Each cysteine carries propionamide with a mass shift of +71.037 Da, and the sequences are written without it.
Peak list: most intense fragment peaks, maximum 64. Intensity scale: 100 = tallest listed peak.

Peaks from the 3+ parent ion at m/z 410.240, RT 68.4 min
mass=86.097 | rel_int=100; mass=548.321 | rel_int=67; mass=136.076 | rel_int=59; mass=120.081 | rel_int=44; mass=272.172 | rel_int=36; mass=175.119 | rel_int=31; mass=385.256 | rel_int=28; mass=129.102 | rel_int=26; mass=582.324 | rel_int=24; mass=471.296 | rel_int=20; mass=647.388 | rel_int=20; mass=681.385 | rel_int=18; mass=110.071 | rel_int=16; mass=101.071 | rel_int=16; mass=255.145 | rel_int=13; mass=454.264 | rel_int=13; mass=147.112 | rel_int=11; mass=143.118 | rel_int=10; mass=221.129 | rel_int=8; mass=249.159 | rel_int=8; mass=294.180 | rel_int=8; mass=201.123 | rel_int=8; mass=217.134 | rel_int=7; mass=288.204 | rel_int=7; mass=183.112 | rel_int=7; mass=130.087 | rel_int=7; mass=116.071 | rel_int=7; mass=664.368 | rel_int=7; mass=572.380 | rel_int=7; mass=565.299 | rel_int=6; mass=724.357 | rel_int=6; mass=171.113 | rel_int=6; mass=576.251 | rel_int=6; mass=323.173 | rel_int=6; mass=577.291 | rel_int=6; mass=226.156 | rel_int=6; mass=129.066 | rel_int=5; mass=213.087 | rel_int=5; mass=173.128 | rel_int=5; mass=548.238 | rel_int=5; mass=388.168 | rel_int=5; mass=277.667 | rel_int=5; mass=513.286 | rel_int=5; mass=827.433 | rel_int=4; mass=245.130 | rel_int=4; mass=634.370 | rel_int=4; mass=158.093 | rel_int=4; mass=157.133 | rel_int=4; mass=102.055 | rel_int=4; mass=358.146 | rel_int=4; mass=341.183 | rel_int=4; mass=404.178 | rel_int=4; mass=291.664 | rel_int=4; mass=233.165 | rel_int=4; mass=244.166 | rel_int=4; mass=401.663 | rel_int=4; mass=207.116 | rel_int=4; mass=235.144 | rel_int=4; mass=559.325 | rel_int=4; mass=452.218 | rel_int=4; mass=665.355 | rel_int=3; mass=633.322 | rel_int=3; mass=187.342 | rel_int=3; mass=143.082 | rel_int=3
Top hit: KPDLQVYLPR (99%)
Mods: none
Molecular formula: C57H93N15O15
Monoisotopic mass: 1227.6976 Da
Share of listed intensity explained: 60%
Fragment annotation:
  86.10 immonium L/I
  548.32 y4
  136.08 immonium Y
  272.17 y2
  175.12 y1
  385.26 y3
  582.32 b5
  647.39 y5
  681.39 b6
  101.07 immonium Q
  255.15 y2-NH3
  454.26 b4
  664.37 b6-NH3
  565.30 b5-NH3
  323.17 b3-H2O
  226.16 b2
  213.09 internal-PD
  827.43 b7-NH3
  158.09 y1-NH3
  341.18 b3
  291.66 b5^2

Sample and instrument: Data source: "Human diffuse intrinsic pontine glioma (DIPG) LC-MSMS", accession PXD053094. This sample is of Homo sapiens origin. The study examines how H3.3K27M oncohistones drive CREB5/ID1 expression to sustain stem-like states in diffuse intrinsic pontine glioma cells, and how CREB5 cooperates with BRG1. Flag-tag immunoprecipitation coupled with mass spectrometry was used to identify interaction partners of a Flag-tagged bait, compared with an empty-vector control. Sample conditions: material: anti-Flag immunoprecipitate from whole-cell lysate; extract: Flag affinity pull-down, SDS-PAGE gel bands. Protease: trypsin. Run on Q Exactive HF, fragmented with HCD.